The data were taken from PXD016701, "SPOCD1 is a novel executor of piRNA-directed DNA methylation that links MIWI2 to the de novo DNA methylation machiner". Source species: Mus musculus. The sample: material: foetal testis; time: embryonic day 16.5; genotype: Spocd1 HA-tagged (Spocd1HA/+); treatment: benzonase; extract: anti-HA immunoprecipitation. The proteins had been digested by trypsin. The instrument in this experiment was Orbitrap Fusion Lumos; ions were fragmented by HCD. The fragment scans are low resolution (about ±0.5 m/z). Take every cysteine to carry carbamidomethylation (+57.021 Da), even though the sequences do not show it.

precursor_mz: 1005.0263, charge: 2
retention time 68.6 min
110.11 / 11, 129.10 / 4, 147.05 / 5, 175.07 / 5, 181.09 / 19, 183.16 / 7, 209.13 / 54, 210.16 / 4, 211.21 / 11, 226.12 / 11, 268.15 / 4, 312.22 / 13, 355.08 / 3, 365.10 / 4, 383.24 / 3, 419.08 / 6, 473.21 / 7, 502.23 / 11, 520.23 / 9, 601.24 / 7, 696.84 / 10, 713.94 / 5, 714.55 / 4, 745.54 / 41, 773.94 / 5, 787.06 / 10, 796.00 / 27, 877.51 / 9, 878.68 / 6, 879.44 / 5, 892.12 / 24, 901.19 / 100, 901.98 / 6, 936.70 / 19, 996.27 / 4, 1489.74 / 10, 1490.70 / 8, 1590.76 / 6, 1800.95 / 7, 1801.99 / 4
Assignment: HAPLTPKEEEYLQAQVR (confident)
Modifications: none; Precursor mass error: +0.1 ppm; Intensity explained: 78%; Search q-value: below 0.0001; Neutral mass: 2008.038 Da
Annotated peaks: 175.07 [y1], 181.09 [a2], 209.13 [b2], 419.08 [b4], 473.21 [y4], 502.23 [b5-H2O], 520.23 [b5], 601.24 [y5], 696.84 [y11^2], 714.55 [y6], 745.54 [y12^2 or b7], 787.06 [y13-H2O^2], 796.00 [y13^2], 877.51 [y7], 878.68 [y7 M+1], 892.12 [y15-H2O^2], 901.19 [y15^2], 936.70 [y16^2], 1489.74 [y12], 1490.70 [y12 M+1], 1800.95 [y15], 1801.99 [y15 M+1]